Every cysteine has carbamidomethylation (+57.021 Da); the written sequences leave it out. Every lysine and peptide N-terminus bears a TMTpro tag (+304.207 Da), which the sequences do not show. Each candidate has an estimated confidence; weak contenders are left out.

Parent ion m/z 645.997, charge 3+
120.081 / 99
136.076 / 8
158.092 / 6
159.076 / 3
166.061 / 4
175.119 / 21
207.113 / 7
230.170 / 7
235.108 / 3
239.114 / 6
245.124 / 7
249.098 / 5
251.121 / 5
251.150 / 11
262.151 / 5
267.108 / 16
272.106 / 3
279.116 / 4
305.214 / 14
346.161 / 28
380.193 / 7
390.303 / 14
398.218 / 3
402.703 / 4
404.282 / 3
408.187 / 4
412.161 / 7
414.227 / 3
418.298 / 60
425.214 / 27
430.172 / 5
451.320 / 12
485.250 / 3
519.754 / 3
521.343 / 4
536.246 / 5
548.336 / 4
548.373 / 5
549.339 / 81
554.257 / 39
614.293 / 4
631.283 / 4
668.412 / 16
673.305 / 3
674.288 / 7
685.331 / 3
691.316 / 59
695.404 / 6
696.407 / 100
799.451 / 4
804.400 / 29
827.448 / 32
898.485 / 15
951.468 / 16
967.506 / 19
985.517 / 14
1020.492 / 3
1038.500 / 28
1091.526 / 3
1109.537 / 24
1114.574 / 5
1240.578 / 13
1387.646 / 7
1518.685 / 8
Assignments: 175.119 = y1 +R | 262.151 = y2 +S | 425.214 = y3 +Y | 554.257 = y4 +E | 691.316 = y5 +H | 346.161 = y5 2+ | 804.400 = y6 +L | 402.703 = y6 2+ | 951.468 = y7 +F | 1038.500 = y8 +S | 519.754 = y8 2+ | 1109.537 = y9 +A | 1240.578 = y10 +M | 1387.646 = y11 +F | 1518.685 = y12 +M | 418.298 = b1 +I | 549.339 = b2 +M | 696.407 = b3 +F | 827.448 = b4 +M | 898.485 = b5 +A | 985.517 = b6 +S | 158.092 = y1-NH3 | 245.124 = y2-NH3 | 408.187 = y3-NH3 | 536.246 = y4-H2O | 673.305 = y5-H2O | 674.288 = y5-NH3 | 1020.492 = y8-H2O | 1091.526 = y9-H2O | 967.506 = b6-H2O | 1114.574 = b7-H2O | 390.303 = a1 | 521.343 = a2 | 668.412 = a3 | 799.451 = a4 | 159.076 = int AS | 207.113 = int SF-CO | 235.108 = int SF | 239.114 = int HE-CO | 249.098 = int HE-H2O | 251.121 = int MF-CO | 251.150 = int LH | 267.108 = int HE | 279.116 = int MF | 380.193 = int LHE | 398.218 = int FLH | 412.161 = int HEY-H2O | 430.172 = int HEY | 485.250 = int SFLH | 120.081 = imm F | 136.076 = imm Y | 305.214 = tag ion
What it could be:
1. IMFMASFLHEYSR	very strong, 99%
Formula: C83[13C]7H135N19[15N]2O22S2
Backbone bonds with an ion: 12 of 12
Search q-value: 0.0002
Protein: Alpha-fetoprotein (Afp, P02772)
Location: 344-356
Taxon: Mus musculus
Precursor neutral mass: 1934.969 Da

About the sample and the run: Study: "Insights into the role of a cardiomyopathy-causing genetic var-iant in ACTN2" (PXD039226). Taxon: Mus musculus. Recorded for this sample: strain: C57BL/6J; material: embryonic heart ventricle; time: embryonic day 15.5; multiplexed genotypes: wild type and homozygous Actn2 p.Met228Thr (6 each). The peptides result from digestion with trypsin. MS/MS acquired on Q Exactive HF.